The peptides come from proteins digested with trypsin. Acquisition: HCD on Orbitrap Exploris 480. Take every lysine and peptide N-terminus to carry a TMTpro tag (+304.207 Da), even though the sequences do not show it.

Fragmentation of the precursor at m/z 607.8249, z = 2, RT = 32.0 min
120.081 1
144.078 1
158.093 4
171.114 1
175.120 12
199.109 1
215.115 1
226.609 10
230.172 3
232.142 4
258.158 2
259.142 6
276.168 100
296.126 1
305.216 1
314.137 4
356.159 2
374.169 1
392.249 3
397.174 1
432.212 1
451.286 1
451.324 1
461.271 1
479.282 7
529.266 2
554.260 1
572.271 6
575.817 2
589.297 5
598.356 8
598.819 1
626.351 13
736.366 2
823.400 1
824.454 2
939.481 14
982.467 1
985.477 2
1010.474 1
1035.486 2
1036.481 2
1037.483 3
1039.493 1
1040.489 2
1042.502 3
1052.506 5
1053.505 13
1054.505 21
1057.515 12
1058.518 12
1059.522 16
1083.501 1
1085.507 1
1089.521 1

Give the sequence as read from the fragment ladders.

Since the precursor at m/z 607.8249 has charge 2+, its neutral mass is 1213.635 Da.

Reading the y ions from the C-terminus, with water plus a proton (19.018) as the start:
y1 175.120: +156.102 = R
y2 276.168: +101.048 = T
y(n) 589.297: +313.129 = an open gap
y(n) 736.366: +147.069 = F
y(n) 823.400: +87.034 = S
What is left from the last y ion to MH+: 391.24 = S with the terminal +304.21

For the b series, read from the N-terminus and start from a proton (1.007):
b1 392.249: +391.242 = S with the terminal +304.21
b2 479.282: +87.033 = S
b3 626.351: +147.069 = F
b5 824.454: +198.103 = a mass that would fit P + T
b6 939.481: +115.027 = D
Delta (MH+ - H2O - last b): 257.15 = a mass that would fit R + T

Reading, N- to C-terminus: SSF(198.103 Da)DTR (unresolved stretches are given as masses).

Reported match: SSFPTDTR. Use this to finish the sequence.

198.103: PT, 198.100 by calculation
The whole peptide comes to 1213.626 Da, against 1213.635 measured.

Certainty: 99%
Peaks accounted for: y1 175.120 | y2 276.168 | y5 589.297 | y6 736.366 | y7 823.400 | b1 392.249 | b2 479.282 | b3 626.351 | b5 824.454 | b6 939.481 | y1-17 158.093 | y2-18 258.158 | y2-17 259.142 | y3-17 374.169 | y5-17 572.271 | b2-18 461.271 | a2 451.286 | a3 598.356 | precursor-18^2+ 598.819 | int(PT-28) 171.114 | int(PT) 199.109 | int(PTD-18) 296.126 | int(PTD) 314.137 | imm. F 120.081 | tag ion 305.216